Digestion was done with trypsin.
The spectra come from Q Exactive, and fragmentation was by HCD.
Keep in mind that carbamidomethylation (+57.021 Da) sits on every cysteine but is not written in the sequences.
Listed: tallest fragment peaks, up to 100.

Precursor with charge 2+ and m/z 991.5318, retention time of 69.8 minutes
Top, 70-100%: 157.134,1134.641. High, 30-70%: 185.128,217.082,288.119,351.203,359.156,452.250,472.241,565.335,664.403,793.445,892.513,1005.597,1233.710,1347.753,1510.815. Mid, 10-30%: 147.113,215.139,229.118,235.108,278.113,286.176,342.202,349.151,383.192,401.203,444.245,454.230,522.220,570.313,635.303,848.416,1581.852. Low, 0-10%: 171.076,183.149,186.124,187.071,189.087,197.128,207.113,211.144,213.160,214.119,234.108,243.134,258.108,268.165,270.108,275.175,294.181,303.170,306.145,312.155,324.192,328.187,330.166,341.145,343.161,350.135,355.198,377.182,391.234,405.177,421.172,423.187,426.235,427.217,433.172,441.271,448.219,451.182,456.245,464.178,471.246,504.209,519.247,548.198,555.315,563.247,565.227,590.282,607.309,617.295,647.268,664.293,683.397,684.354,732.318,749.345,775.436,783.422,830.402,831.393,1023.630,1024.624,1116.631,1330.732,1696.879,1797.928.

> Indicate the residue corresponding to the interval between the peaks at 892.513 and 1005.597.
Subtraction gives 113.084, which matches the residue mass of leucine or isoleucine (L/I) (113.084).

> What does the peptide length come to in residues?
18 residues.

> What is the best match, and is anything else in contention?
AITDAYNVELVEVLTGFK
Certainty: 99%

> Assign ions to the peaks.
ion	m/z
y10	1134.641
a2	157.134
internal TDA	288.119
b2	185.128
y12	1347.753
y4	452.250
y5	565.335
y7	793.445
y9	1005.597
internal TD	217.082
y8	892.513
y11	1233.710
y13	1510.815
b5	472.241
y3	351.203
y6	664.403
b4	401.203
a5	444.245
b4-H2O	383.192
internal YN	278.113
b5-H2O	454.230
b3	286.176
internal VEL	342.202
internal VE	229.118
b8	848.416
internal IT	215.139
y1	147.113
y14	1581.852
b6	635.303
internal AYN	349.151
internal AY	235.108
y2	294.181
y10-H2O	1116.631
y15	1696.879
internal NVE	343.161
internal NVEL	456.245
internal ELVE	471.246
internal AY-CO	207.113
internal NV	214.119
internal TGF	306.145
internal ITD	330.166
internal TDAY	451.182
y16	1797.928
internal DAY	350.135
y12-NH3	1330.732
b7-NH3	732.318
b3-H2O	268.165
internal VELV	441.271
internal TDA-H2O	270.108
b6-H2O	617.295
b7	749.345
internal ITD-H2O	312.155
internal VEV	328.187
internal NV-CO	186.124
internal AYNV	448.219
internal YNV	377.182
internal LV	213.160
b8-NH3	831.393
internal DA	187.071
internal TD-CO	189.087
internal EL	243.134
a6	607.309
internal DAYN	464.178
b8-H2O	830.402
internal IT-H2O	197.128
y7-H2O	775.436
internal VEL-H2O	324.192